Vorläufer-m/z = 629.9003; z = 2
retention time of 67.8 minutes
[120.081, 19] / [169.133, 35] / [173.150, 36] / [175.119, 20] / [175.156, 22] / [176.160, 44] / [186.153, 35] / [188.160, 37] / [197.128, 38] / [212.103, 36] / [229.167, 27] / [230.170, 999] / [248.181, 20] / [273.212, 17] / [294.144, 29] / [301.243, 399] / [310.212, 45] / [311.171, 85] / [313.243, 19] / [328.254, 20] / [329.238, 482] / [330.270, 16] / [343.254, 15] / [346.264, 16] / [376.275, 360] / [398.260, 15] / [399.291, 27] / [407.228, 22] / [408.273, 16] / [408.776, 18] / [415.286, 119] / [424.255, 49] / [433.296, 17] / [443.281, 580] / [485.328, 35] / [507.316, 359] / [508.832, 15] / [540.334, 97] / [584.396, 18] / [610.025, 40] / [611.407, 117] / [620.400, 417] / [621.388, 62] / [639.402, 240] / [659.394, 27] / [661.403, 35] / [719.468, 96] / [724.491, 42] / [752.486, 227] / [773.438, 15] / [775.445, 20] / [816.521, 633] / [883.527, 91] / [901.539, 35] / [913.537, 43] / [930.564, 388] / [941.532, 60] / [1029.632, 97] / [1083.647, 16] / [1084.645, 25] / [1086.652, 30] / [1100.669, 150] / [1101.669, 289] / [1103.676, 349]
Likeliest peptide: (+229.16)-VNPVLMK(+229.16) (confidence 99%)
PTMs: a TMT 6/10/11-plex tag on the N-terminus and a TMT 6/10/11-plex tag on K7; Formula: C52[13C]8H105N11[15N]2O13S; Precursor mass error: -1.9 ppm; Intensity explained: 77%; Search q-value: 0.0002; From protein: Probable cytochrome P450 12b2, mitochondrial (Cyp12b2, Q9V8M2); Position in protein: 166-172; Measured neutral mass: 1257.786 Da; Residues whose order the peaks leave open: none
Fragment annotation: 169.133 = internal-PV-CO, 197.128 = internal-PV, 212.103 = internal-NP, 230.170 = tag ion, 301.243 = a1, 310.212 = internal-PVL, 311.171 = internal-NPV, 329.238 = b1, 376.275 = y1, 415.286 = a2, 424.255 = internal-NPVL, 443.281 = b2, 507.316 = y2, 540.334 = b3, 611.407 = a4, 620.400 = y3, 621.388 = precursor-NH3++, 639.402 = b4, 719.468 = y4, 724.491 = a5, 752.486 = b5, 816.521 = y5, 883.527 = b6, 913.537 = y6-NH3, 930.564 = y6

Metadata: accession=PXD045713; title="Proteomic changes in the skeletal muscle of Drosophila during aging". Organism: Drosophila melanogaster. Recorded for this sample: run type: fraction series; strain: w1118; material: thorax (skeletal muscle), male; mixed conditions: age 1 week and 8 weeks; fraction: 10. Peptides were generated by digestion with trypsin. The peptide ions were fragmented by HCD; the mass spectrometer was Orbitrap Fusion.